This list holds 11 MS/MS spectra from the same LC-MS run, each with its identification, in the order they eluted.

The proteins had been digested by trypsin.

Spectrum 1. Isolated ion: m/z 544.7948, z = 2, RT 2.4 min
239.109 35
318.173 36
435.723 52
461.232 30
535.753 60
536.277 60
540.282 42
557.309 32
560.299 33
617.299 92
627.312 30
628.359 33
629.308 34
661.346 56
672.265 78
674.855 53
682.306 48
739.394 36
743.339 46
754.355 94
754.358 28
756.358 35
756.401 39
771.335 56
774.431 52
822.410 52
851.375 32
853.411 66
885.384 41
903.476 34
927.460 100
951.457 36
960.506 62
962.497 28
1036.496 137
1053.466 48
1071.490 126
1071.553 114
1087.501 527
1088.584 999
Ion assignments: 461.232 [y(4)] | 560.299 [y(5) +V] | 661.346 [y(6) +T] | 774.431 [y(7) +L] | 903.476 [y(8) +E] | 628.359 [b(6)] | 739.394 [b(7)-18] | 536.277 [precursor-17(2+)] | 1088.584 [precursor]
Suggested sequence: KGELTVEQGK
Assignment confidence: 90%
Not ruled out: n/a
Modified residues: none
Calculated monoisotopic mass: 1087.5873 Da
Share of listed intensity explained: 37%

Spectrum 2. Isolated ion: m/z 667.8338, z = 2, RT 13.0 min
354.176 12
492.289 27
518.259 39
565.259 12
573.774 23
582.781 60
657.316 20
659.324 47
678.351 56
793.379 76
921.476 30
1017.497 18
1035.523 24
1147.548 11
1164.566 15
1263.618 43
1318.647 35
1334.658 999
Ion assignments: 492.289 [y(4)] | 678.351 [y(6) +GE] | 793.379 [y(7) +D] | 921.476 [y(8) +K] | 1035.523 [y(9) +N] | 518.259 [y(9)(2+)] | 1164.566 [y(10) +E] | 582.781 [y(10)(2+)] | 1263.618 [y(11) +V] | 657.316 [b(6)] | 1017.497 [y(9)-18] | 573.774 [y(10)-18(2+)] | 659.324 [precursor-17(2+)] | 1334.658 [precursor]
Suggested sequence: AVENKDGEGFLR
Assignment confidence: 99%
Not ruled out: n/a
Modified residues: none
Calculated monoisotopic mass: 1333.6626 Da
Share of listed intensity explained: 96%

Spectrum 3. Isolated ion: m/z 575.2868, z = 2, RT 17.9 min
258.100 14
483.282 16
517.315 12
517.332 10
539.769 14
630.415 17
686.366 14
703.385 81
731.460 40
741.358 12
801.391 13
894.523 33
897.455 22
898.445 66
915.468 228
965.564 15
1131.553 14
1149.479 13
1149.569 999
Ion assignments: 517.315 [y(4)] | 915.468 [y(7) +PDW] | 539.769 [y(8)(2+) +Y] | 686.366 [y(5)-17] | 801.391 [y(6)-17] | 897.455 [y(7)-18] | 898.445 [y(7)-17]
Suggested sequence: AYPDWSVRR
Assignment confidence: 90%
Not ruled out: n/a
Modified residues: none
Calculated monoisotopic mass: 1148.5727 Da
Share of listed intensity explained: 23%

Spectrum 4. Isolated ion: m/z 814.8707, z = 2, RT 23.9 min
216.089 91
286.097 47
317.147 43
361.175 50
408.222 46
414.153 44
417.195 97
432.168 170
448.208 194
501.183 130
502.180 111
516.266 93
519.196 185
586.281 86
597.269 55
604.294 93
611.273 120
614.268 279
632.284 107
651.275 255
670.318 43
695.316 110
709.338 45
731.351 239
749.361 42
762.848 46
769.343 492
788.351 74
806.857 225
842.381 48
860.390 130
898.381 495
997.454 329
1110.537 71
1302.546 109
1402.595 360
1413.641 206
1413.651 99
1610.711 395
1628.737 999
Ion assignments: 361.175 [y(3) +GER] | 448.208 [y(4) +S] | 611.273 [y(5) +Y] | 769.343 [y(7) +GT] | 898.381 [y(8) +E] | 997.454 [y(9) +V] | 1110.537 [y(10) +L] | 1413.651 [y(13) +TDS] | 317.147 [b(3) +SQT] | 432.168 [b(4) +D] | 519.196 [b(5) +S] | 632.284 [b(6) +L] | 731.351 [b(7) +V] | 860.390 [b(8) +E] | 762.848 [y(14)-17(2+)] | 414.153 [b(4)-18] | 501.183 [b(5)-18] | 502.180 [b(5)-17] | 614.268 [b(6)-18] | 842.381 [b(8)-18] | 1628.737 [precursor] | 417.195 [int(TDSL)]
Suggested sequence: SQTDSLVEGTYSGER
Assignment confidence: 99%
Not ruled out: n/a
Modified residues: none
Calculated monoisotopic mass: 1627.7326 Da
Share of listed intensity explained: 65%

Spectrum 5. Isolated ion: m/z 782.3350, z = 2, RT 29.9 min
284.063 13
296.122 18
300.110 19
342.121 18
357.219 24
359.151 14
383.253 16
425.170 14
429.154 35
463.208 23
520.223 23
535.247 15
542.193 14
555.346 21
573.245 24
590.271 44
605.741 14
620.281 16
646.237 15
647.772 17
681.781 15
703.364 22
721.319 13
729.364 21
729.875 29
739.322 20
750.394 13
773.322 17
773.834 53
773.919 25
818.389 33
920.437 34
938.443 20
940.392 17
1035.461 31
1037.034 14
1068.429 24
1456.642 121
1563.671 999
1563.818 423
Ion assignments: 703.364 [y(5)] | 818.389 [y(6) +D] | 429.154 [b(4)] | 681.781 [y(11)-17(2+)] | 296.122 [b(3)-18] | 773.322 [precursor-18(2+)] | 773.834 [precursor-17(2+)] | 1563.671 [precursor]
Suggested sequence: SPEDTDTDLMFHR
Assignment confidence: 90%
Not ruled out: n/a
Modified residues: none
Calculated monoisotopic mass: 1562.6671 Da
Share of listed intensity explained: 51%

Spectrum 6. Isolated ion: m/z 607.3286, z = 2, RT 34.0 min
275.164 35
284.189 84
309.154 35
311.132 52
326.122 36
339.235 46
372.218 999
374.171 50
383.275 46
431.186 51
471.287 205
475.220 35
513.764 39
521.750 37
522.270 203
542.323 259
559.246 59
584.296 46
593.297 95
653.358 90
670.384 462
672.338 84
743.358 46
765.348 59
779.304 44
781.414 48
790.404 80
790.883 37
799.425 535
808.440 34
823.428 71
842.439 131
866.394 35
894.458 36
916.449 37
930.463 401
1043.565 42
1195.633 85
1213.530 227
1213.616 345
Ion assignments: 372.218 [y(4)] | 471.287 [y(5) +V] | 542.323 [y(6) +A] | 670.384 [y(7) +Q] | 799.425 [y(8) +E] | 930.463 [y(9) +M] | 1043.565 [y(10) +L] | 522.270 [y(10)(2+)] | 284.189 [b(3) +GIL] | 672.338 [b(6) +MEQ] | 743.358 [b(7) +A] | 842.439 [b(8) +V] | 653.358 [y(7)-17] | 781.414 [y(8)-18] | 513.764 [y(10)-17(2+)] | 374.171 [int(LME)]
Suggested sequence: GILMEQAVPAGK
Assignment confidence: 99%
Not ruled out: n/a
Modified residues: none
Calculated monoisotopic mass: 1212.6536 Da
Share of listed intensity explained: 69%

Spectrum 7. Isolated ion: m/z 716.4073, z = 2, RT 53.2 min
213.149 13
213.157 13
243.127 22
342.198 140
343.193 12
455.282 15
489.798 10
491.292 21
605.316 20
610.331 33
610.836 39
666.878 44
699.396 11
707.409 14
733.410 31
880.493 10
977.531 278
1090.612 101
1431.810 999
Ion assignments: 605.316 [y(5)] | 733.410 [y(6) +K] | 977.531 [y(8) +PF] | 1090.612 [y(9) +L] | 610.331 [y(10)(2+) +E] | 666.878 [y(11)(2+) +L] | 213.157 [b(2) +VL] | 342.198 [b(3) +E] | 455.282 [b(4) +L] | 699.396 [b(6) +PF] | 1431.810 [precursor] | 610.836 [y(10)(2+) isotope]
Suggested sequence: VLELPFKDTITR
Assignment confidence: 99%
Not ruled out: n/a
Modified residues: none
Calculated monoisotopic mass: 1430.8133 Da
Share of listed intensity explained: 94%

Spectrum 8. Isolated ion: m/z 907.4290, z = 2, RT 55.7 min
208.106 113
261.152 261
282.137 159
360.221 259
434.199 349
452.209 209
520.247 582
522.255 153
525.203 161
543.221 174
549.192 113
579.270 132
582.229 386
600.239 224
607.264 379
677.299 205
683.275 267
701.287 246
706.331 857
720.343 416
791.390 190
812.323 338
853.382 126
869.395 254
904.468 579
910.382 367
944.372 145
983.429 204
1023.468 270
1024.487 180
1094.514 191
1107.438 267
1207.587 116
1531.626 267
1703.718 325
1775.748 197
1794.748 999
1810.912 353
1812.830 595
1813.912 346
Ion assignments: 853.382 [y(9)] | 910.382 [y(10) +G] | 1023.468 [y(11) +I] | 1094.514 [y(12) +A] | 1207.587 [y(13) +I] | 607.264 [b(6)] | 720.343 [b(7) +I] | 791.390 [b(8) +A] | 904.468 [b(9) +I] | 579.270 [a(6)]
Suggested sequence: SGADYIIAIGGGSSMDTAK
Assignment confidence: 90%
Not ruled out: n/a
Modified residues: none
Calculated monoisotopic mass: 1812.8564 Da
Share of listed intensity explained: 23%

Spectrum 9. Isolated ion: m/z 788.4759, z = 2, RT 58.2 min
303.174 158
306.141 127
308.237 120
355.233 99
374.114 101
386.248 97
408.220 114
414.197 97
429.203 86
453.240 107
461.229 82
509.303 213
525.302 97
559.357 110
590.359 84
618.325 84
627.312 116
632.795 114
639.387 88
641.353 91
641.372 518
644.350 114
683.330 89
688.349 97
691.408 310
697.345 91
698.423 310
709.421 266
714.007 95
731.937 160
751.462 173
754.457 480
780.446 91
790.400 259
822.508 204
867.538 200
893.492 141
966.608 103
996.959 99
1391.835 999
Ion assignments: 303.174 [y(2) +QR] | 641.372 [y(5) +PIQ] | 754.457 [y(6) +I] | 867.538 [y(7) +I] | 966.608 [y(8) +V] | 1391.835 [y(12)] | 731.937 [y(13)(2+) +A] | 509.303 [b(5)] | 709.421 [b(7) +TV] | 822.508 [b(8) +I] | 639.387 [y(11)-17(2+)] | 691.408 [b(7)-18] | 525.302 [int(PVQTV)]
Suggested sequence: IAPVQTVIIPIQQR
Assignment confidence: 99%
Not ruled out: n/a
Modified residues: none
Calculated monoisotopic mass: 1574.9508 Da
Share of listed intensity explained: 54%

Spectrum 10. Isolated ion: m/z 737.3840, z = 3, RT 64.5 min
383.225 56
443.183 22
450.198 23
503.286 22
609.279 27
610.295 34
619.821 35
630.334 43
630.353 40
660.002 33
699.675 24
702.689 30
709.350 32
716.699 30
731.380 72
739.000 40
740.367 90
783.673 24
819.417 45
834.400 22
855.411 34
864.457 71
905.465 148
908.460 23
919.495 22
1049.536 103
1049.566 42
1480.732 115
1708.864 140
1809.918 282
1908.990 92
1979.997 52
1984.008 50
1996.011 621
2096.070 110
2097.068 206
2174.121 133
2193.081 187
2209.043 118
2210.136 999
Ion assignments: 1809.918 [y(16)] | 905.465 [y(16)(2+)] | 1908.990 [y(17) +V] | 1996.011 [y(18) +S] | 2097.068 [y(19) +T] | 383.225 [b(4)-18] | 731.380 [precursor-18(3+)]
Suggested sequence: ITSVTNLLEEGHTPESLLEK
Assignment confidence: 90%
Not ruled out: n/a
Modified residues: none
Calculated monoisotopic mass: 2209.1478 Da
Share of listed intensity explained: 34%

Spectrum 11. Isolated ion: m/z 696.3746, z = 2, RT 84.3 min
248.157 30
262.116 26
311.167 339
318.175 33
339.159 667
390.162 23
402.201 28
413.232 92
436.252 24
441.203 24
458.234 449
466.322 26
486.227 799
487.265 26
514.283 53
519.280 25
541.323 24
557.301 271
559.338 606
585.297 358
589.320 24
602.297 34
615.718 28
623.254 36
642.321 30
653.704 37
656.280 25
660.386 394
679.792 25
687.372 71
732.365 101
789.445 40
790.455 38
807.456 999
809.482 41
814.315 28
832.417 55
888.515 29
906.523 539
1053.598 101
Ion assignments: 248.157 [y(2) +TK] | 559.338 [y(5) +PTI] | 660.386 [y(6) +T] | 807.456 [y(7) +F] | 906.523 [y(8) +V] | 1053.598 [y(9) +F] | 339.159 [b(4)] | 486.227 [b(5) +F] | 585.297 [b(6) +V] | 732.365 [b(7) +F] | 541.323 [y(5)-18] | 789.445 [y(7)-18] | 888.515 [y(8)-18] | 311.167 [a(4)] | 458.234 [a(5)] | 557.301 [a(6)] | 687.372 [precursor-18(2+)] | 318.175 [int(GLF)] | 413.232 [int(TPTI)] | 790.455 [y(7)-18 isotope]
Suggested sequence: (-17.03)-QGGLFVFTPTITK
Assignment confidence: 99%
Not ruled out: n/a
Modified residues: cyclisation to pyroglutamate on the N-terminus
Calculated monoisotopic mass: 1390.7497 Da
Share of listed intensity explained: 91%